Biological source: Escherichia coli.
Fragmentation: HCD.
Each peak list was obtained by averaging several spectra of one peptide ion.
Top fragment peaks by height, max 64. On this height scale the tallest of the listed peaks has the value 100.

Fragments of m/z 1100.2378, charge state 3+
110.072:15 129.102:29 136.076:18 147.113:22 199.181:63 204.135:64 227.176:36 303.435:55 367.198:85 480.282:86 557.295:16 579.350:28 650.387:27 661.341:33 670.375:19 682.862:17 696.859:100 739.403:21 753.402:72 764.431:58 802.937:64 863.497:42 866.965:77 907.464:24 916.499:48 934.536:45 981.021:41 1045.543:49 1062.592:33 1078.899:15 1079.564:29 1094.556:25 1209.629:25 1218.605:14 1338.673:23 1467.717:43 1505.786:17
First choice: IITDNLKQEEHAIVQVEEM(ox)QAVNAVLYGK 0.99
Mods: oxidation on M19
Formula: C144H236N38O48S
Calculated mass: 3297.6915 Da
Explained peaks:
ion	m/z
immonium H	110.07
y(1)-H2O	129.10
immonium Y	136.08
y(1)	147.11
a(2)	199.18
y(2)	204.14
b(2)	227.18
y(3)	367.20
y(4)	480.28
b(5)	557.30
y(5)	579.35
y(6)	650.39
b(11)^2	661.34
b(6)	670.38
b(12)^2	696.86
b(13)^2	753.40
y(7)	764.43
b(14)^2	802.94
y(8)	863.50
b(15)^2	866.97
b(16)^2	916.50
y(9)	934.54
b(17)^2	981.02
b(18)^2	1045.54
y(10)	1062.59
precursor-CH4SO^3	1078.90
precursor-NH3^3	1094.56
y(11)	1209.63
b(21)^2	1218.61
y(12)	1338.67
y(13)	1467.72
b(13)	1505.79